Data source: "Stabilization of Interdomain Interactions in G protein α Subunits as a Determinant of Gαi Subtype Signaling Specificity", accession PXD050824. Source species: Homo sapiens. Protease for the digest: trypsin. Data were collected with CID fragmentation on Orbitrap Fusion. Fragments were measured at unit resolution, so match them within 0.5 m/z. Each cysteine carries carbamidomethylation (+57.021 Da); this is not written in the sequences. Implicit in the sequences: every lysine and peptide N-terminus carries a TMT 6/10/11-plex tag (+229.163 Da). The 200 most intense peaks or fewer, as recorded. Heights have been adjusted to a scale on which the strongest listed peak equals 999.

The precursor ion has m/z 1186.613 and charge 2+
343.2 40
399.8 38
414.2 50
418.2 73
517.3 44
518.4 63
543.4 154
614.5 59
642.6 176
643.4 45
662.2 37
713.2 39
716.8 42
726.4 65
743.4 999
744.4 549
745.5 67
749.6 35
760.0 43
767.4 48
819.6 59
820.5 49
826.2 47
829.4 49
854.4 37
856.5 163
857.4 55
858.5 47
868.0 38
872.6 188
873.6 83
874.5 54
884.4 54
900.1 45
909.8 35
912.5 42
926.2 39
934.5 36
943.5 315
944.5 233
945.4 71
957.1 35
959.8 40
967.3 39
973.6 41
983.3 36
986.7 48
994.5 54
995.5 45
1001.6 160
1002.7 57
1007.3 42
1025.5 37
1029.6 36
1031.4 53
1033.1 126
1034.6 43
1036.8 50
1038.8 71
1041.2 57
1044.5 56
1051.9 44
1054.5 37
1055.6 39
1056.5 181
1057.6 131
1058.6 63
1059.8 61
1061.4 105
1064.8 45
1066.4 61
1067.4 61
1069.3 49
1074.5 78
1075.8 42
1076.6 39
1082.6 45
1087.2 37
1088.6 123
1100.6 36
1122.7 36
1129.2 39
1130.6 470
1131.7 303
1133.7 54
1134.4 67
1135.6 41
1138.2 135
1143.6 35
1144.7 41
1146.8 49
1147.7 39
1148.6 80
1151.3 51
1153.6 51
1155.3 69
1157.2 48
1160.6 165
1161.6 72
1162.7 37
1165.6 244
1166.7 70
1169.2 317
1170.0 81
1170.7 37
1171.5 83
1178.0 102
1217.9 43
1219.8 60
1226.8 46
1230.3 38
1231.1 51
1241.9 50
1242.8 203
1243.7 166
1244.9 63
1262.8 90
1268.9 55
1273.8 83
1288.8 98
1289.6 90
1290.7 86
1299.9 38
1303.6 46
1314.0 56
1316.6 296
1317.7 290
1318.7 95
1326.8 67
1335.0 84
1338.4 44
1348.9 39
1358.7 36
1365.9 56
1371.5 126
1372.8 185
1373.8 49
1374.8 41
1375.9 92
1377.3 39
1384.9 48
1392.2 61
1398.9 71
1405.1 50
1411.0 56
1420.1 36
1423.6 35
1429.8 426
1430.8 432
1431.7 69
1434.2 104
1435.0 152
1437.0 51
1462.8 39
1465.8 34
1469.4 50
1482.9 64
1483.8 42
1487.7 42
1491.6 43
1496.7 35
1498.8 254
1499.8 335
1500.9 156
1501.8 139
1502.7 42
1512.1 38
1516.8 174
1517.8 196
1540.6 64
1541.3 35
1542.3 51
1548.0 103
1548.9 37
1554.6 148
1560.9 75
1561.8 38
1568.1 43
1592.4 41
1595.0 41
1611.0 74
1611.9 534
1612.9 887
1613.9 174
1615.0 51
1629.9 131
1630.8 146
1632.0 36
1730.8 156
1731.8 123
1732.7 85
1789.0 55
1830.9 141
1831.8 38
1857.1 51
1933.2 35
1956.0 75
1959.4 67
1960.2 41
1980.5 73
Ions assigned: 418.2 is y4, 517.3 is y5 +V, 743.4 is y7 +PE, 856.5 is y8 +I, 943.5 is y9 +S, 1056.5 is y10 +L, 1730.8 is y15, 414.2 is b2 +LA, 543.4 is b3 +E, 642.6 is b4 +V, 872.6 is b6 +TE, 1001.6 is b7 +E, 1130.6 is b8 +E, 1316.6 is b9 +W, 1429.8 is b10 +L, 1516.8 is b11 +S, 1629.9 is b12 +I, 1498.8 is b11-H2O, 1611.9 is b12-H2O, 614.5 is a4, 973.6 is a7, 744.4 is y7 iso1, 857.4 is y8 iso1, 873.6 is b6 iso1, 944.5 is y9 iso1, 1002.7 is b7 iso1, 1057.6 is y10 iso1, 1131.7 is b8 iso1, 1317.7 is b9 iso1, 1430.8 is b10 iso1, 1517.8 is b11 iso1, 1630.8 is b12 iso1, 1731.8 is y15 iso1
Top hit: LAEVTEEEWLSIPEVGDAR
Estimated confidence: 99%
Elemental formula: C102[13C]4H167N24[15N]O36; Calculated mass: 2371.2110 Da; Intensity explained: 39%; Backbone bonds with an ion: 12 of 18; Species: Homo sapiens; Measured neutral mass: 2371.211 Da